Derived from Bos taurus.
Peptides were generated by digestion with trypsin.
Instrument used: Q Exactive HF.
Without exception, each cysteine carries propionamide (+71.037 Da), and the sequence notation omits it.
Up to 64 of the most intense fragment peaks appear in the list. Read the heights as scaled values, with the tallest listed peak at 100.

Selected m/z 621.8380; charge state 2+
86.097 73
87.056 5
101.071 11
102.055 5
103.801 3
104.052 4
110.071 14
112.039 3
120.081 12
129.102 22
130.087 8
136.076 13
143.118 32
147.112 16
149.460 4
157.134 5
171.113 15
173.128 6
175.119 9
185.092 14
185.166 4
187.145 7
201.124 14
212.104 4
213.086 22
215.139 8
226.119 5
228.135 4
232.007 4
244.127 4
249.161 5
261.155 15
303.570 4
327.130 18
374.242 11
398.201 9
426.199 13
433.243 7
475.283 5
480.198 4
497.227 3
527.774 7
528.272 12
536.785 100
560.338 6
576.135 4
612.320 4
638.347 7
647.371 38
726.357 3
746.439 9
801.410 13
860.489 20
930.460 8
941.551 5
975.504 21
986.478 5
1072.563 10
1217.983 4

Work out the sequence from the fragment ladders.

Taking the precursor at m/z 621.8380 with its charge of 2+, we get a neutral mass of 1241.661 Da.

y ladder (C-terminus first), start = water + proton (19.018):
y1 147.112: +128.094 = K
y2 261.155: +114.043 = N
y3 374.242: +113.087 = L/I
y ion 560.338: +186.096 = a gap consistent with W, or S + V
y ion 647.371: +87.033 = S
y ion 746.439: +99.068 = V
y ion 860.489: +114.050 = N
y ion 975.504: +115.015 = D
y ion 1072.563: +97.059 = P
Remainder from the last y ion to MH+: 170.11 = a gap consistent with A + V, or G + L/I

What the steps support is <170.11>PDNVS<186.096>LNK; they leave the rest open. L stands for leucine or isoleucine, which have the same mass.

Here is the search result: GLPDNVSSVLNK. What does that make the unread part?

The gap of 170.11 is GL, calculated 170.106.
The gap of 186.096 is SV, calculated 186.100.
Peptide mass: 1241.662 Da (calculated).

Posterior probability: 0.99
Marked peaks:
- 536.79: y10^2
- 86.10: L/I immonium
- 647.37: y6
- 143.12: a2
- 213.09: int PD
- 129.10: y1-H2O
- 975.50: y9
- 860.49: y8
- 327.13: int PDN
- 147.11: y1
- 171.11: b2
- 261.16: y2
- 185.09: int PD-CO
- 426.20: int PDNV
- 528.27: y10-NH3^2
- 374.24: y3
- 1072.56: y10
- 746.44: y7
- 130.09: y1-NH3
- 527.77: y10-H2O^2
- 560.34: y5
- 87.06: N immonium
- 228.14: int LN
- 244.13: y2-NH3